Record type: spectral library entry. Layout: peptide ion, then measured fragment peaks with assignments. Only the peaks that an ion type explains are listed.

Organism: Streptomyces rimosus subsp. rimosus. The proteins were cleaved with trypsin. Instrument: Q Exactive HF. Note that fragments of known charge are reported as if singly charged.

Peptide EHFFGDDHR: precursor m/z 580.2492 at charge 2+
84.045 [2.23] (imm(E-H2O))
102.055 [1.99] (a1)
110.072 [30.79] (imm(H))
112.088 [2.20] (imm(R-NH3))
120.081 [3.71] (imm(F))
157.109 [2.03] (y1-H2O)
158.093 [2.04] (y1-NH3)
175.120 [30.57] (y1)
239.115 [8.04] (a2)
249.099 [63.43] (b2-H2O)
257.142 [5.42] (int HF-CO)
267.110 [57.32] (b2)
285.136 [6.70] (int HF)
294.168 [5.08] (y2-H2O)
312.179 [100.00] (y2)
396.168 [16.64] (b3-H2O)
414.179 [24.15] (b3)
427.207 [8.59] (y3)
542.234 [2.68] (y4)
582.224 [1.43] (y5-NH3)
599.256 [16.89] (y5)
728.312 [2.02] (y6-H2O)
729.297 [2.33] (y6-NH3)
746.323 [33.42] (y6)
830.311 [2.11] (b7-H2O)
848.320 [1.50] (b7)
875.380 [2.67] (y7-H2O)
893.393 [50.83] (y7)
1030.454 [7.95] (y8)
Assignment confidence: 99%

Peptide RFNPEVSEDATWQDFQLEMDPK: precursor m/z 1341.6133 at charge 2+
226.156 [9.84] (y2-H2O)
244.166 [77.91] (y2)
490.236 [4.49] (y4)
619.281 [5.29] (y5)
644.319 [5.52] (b5)
732.366 [3.31] (y6)
743.387 [6.91] (b6)
1007.487 [5.63] (y8)
1074.494 [21.05] (b9)
1246.564 [6.56] (b11)
1432.658 [4.52] (b12)
1560.731 [5.39] (b13)
1675.742 [18.58] (b14)
1822.808 [4.81] (b15)
1939.876 [5.47] (y16)
1940.894 [8.57] (y16 13C)
1950.896 [3.65] (b16)
2063.985 [3.36] (b17)
2192.982 [9.04] (b18)
2421.034 [7.45] (b20-H2O)
2439.044 [100.00] (b20)
Assignment confidence: 99%